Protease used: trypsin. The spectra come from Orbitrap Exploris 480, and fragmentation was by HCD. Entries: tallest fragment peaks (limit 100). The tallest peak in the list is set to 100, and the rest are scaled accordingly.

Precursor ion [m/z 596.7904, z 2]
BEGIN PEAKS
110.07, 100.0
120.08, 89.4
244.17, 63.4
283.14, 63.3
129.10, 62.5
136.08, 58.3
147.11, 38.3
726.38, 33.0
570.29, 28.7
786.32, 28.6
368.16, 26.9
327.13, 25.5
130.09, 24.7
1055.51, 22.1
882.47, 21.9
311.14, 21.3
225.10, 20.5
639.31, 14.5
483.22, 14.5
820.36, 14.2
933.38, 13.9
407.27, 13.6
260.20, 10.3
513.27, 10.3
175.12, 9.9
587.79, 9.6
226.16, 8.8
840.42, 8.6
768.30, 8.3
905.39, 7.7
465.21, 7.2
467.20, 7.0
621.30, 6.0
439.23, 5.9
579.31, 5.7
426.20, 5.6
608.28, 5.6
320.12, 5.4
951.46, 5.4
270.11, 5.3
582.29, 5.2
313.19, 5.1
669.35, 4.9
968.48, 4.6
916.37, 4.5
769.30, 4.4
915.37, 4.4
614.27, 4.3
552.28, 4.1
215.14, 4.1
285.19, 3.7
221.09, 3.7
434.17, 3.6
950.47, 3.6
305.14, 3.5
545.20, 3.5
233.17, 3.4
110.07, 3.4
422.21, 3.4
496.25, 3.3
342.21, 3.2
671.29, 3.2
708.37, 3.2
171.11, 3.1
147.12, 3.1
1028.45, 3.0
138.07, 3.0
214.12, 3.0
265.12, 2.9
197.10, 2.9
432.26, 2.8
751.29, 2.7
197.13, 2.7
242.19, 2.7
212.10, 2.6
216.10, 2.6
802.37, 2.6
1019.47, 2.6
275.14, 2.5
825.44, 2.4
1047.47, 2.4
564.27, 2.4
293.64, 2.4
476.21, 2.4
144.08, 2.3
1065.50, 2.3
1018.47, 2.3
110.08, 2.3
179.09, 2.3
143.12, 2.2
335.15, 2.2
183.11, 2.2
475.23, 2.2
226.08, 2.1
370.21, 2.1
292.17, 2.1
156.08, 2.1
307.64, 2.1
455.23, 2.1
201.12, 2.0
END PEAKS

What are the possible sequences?
HSQNFGDFLK
Match confidence: 99%

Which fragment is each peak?
  147.11 y1
  260.20 y2
  407.27 y3
  579.31 y5
  726.38 y6
  840.42 y7
  968.48 y8
  1055.51 y9
  225.10 b2
  467.20 b4
  614.27 b5
  307.64 b5^2+
  671.29 b6
  786.32 b7
  933.38 b8
  129.10 y1-18
  130.09 y1-17
  242.19 y2-18
  708.37 y6-18
  950.47 y8-18
  951.46 y8-17
  335.15 b3-18
  768.30 b7-18
  915.37 b8-18
  1028.45 b9-18
  197.10 a2
  905.39 a8
  587.79 parent-18^2+
  216.10 int(SQ)
  320.12 int(FGD)
  434.17 int(NFGD)
  110.07 imm H
  120.08 imm F
  916.37 b8-18 iso1

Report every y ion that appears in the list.
y1, y2, y3, y5, y6, y7, y8 and y9.

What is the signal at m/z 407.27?
m/z 407.27 is y3: the last 3 residues (FLK), charge 1+.